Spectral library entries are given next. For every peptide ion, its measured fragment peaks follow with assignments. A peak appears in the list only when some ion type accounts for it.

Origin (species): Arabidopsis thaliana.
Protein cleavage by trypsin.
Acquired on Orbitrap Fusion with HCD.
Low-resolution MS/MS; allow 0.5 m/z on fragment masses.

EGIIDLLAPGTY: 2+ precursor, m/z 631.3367
437.3: 100 (y4)
419.3: 77 (y4-H2O)
283.2: 33 (y2)
510.3: 30 (b5-H2O)
265.2: 25 (y2-H2O)
508.3: 24 (y5)
300.2: 24 (b3)
641.5: 19 (b6)
438.4: 19 (y4 M+1)
528.4: 18 (b5)
413.3: 16 (b4)
420.2: 16 (y4-H2O M+1)
322.2: 15 (y3-H2O)
623.4: 13 (b6-H2O)
613.4: 12 (a6)
395.3: 11 (b4-H2O)
490.3: 10 (y5-H2O)
340.2: 9 (y3)
509.3: 8 (y5 M+1)
500.4: 8 (a5)
272.2: 7 (a3)
754.6: 7 (b7)
962.6: 6 (y9)
282.2: 6 (b3-H2O)
736.6: 5 (b7-H2O)
529.3: 5 (b5 M+1)
603.4: 5 (y6-H2O)
825.5: 4 (b8)
642.5: 4 (b6 M+1)
Conf.: 0.99

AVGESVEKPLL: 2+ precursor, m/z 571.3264
971.8: 100 (y9)
785.7: 60 (y7)
228.1: 54 (b3)
972.9: 53 (y9 M+1)
342.3: 44 (y3)
599.5: 38 (y5)
470.4: 31 (y4)
786.7: 24 (y7 M+1)
698.6: 22 (y6)
914.7: 19 (y8)
357.3: 17 (b4)
654.4: 11 (b7-H2O)
426.2: 11 (b5-H2O)
444.3: 11 (b5)
699.5: 10 (y6 M+1)
600.5: 10 (y5 M+1)
339.3: 10 (b4-H2O)
562.7: 9 (parent-H2O²⁺)
329.3: 9 (a4)
953.7: 8 (y9-H2O)
581.4: 8 (y5-H2O)
915.7: 7 (y8 M+1)
471.5: 7 (y4 M+1)
543.3: 6 (b6)
896.5: 5 (y8-H2O)
245.2: 5 (y2)
767.6: 5 (y7-H2O)
783.5: 4 (b8-NH3)
Conf.: 0.99

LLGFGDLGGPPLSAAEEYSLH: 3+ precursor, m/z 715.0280
830.5: 100 (b9)
848.7: 79 (y7)
777.4: 63 (y6)
648.4: 53 (y5)
356.1: 51 (y3)
849.6: 49 (y7 M+1)
464.3: 48 (b10²⁺)
919.7: 45 (y8)
831.4: 43 (b9 M+1)
1006.6: 40 (y9)
455.3: 30 (b10-H2O²⁺)
1216.6: 25 (y11)
778.5: 22 (y6 M+1)
649.5: 21 (y5 M+1)
657.6: 21 (y12²⁺)
357.0: 18 (y3 M+1)
813.0: 16 (b17²⁺)
920.7: 15 (y8 M+1)
Conf.: 0.99

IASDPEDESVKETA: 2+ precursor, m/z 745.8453
1104.8: 100 (y10)
553.0: 79 (y10²⁺)
448.4: 39 (y4)
1105.7: 36 (y10 M+1)
1306.8: 31 (y12)
387.3: 26 (b4)
1307.7: 24 (y12 M+1)
1015.6: 21 (a10)
737.1: 20 (parent-H2O²⁺)
1377.9: 19 (y13)
878.6: 17 (y8)
1007.8: 14 (y9)
634.6: 14 (y6)
272.2: 14 (b3)
369.2: 13 (b4-H2O)
1219.8: 11 (y11)
1086.7: 10 (y10-H2O)
547.4: 10 (y5)
763.5: 10 (y7)
359.3: 9 (a4)
1288.7: 9 (y12-H2O)
1378.9: 8 (y13 M+1)
449.3: 8 (y4 M+1)
989.7: 8 (y9-H2O)
728.5: 7 (b7)
879.5: 7 (y8 M+1)
320.2: 6 (y3)
302.3: 6 (y3-H2O)
1025.7: 6 (b10-H2O)
613.6: 5 (b6)
388.3: 5 (b4 M+1)
616.5: 5 (y6-H2O)
926.6: 5 (b9-H2O)
1043.6: 4 (b10)
Conf.: 0.99

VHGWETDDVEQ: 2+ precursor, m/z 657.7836
940.6: 100 (b8)
1039.6: 51 (b9)
941.6: 40 (b8 M+1)
1168.7: 31 (b10)
609.5: 23 (b5)
1040.6: 21 (b9 M+1)
237.1: 20 (b2)
1011.7: 18 (a9)
1169.7: 16 (b10 M+1)
276.1: 15 (y2)
825.6: 15 (b7)
922.6: 13 (b8-H2O)
480.3: 11 (b4)
294.2: 11 (b3)
710.5: 10 (b6)
610.5: 9 (b5 M+1)
452.3: 8 (a4)
472.3: 7 (y4-H2O)
826.6: 6 (b7 M+1)
358.3: 5 (y3-NH3)
692.5: 5 (b6-H2O)
807.6: 4 (b7-H2O)
923.5: 4 (b8-H2O M+1)
209.2: 4 (a2)
Conf.: 0.99